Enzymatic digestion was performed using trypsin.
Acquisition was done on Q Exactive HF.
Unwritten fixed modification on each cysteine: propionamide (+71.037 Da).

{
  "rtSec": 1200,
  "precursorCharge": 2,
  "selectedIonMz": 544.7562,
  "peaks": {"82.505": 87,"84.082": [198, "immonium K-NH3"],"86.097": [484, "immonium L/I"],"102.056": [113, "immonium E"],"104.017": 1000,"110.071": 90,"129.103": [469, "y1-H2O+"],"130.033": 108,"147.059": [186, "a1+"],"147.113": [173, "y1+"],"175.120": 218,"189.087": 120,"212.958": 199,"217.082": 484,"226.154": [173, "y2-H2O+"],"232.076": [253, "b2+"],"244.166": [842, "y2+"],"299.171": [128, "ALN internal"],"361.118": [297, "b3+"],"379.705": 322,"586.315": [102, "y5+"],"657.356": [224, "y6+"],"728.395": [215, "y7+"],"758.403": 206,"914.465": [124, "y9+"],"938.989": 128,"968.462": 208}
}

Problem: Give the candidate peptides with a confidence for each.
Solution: CGEAALNDPK
Reliability: almost certain, 99%

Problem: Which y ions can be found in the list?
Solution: y1, y2, y5, y6, y7 and y9.

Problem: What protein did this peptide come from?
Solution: Cullin-1 (CUL1, A0A3Q1M2H6), residues 355 to 364.

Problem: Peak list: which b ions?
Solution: b2 and b3.